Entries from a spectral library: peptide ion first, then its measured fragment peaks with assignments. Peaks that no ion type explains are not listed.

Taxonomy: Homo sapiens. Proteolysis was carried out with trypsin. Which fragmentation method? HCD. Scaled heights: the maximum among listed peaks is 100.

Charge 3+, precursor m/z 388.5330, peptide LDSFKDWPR
112.087   2 "R-NH3 immonium"
120.081   100 "F immonium"
158.093   5 "y1-NH3"
159.092   4 "W immonium"
175.071   14 "int(DS-CO)"
175.119   39 "y1"
201.123   23 "a2"
203.066   8 "int(DS)"
207.113   41 "int(SF-CO)"
217.097   2 "int(SF-H2O)"
229.118   11 "b2"
235.108   10 "int(SF)"
244.129   2 "int(KD)"
255.145   13 "y2-NH3"
272.172   34 "y2"
276.171   8 "int(FK)"
342.677   13 "y5-NH3^2+"
351.189   26 "y5^2+"
391.198   2 "int(FKD)"
424.725   16 "y6^2+"
441.224   2 "y3-NH3"
458.251   88 "y3"
468.241   25 "y7^2+"
478.230   5 "int(DSFK)"
516.748   14 "y8-H2O^2+"
525.754   35 "y8^2+"
556.249   2 "y4-NH3"
573.278   86 "y4"
684.348   2 "y5-NH3"
701.373   66 "y5"
848.443   11 "y6"
How sure: almost certain, 99%

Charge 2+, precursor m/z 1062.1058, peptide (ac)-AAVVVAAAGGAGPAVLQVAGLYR
175.121   11 "y1"
284.162   51 "b3"
338.181   9 "y2"
383.233   80 "b4"
482.302   95 "b5"
508.296   14 "y4"
553.340   100 "b6"
579.328   20 "y5"
624.378   94 "b7"
695.416   49 "b8"
919.529   19 "y8"
1186.704   57 "y11"
1243.731   84 "y12"
1371.782   37 "y14"
1428.814   55 "y15"
1499.859   16 "y16"
How sure: almost certain, 99%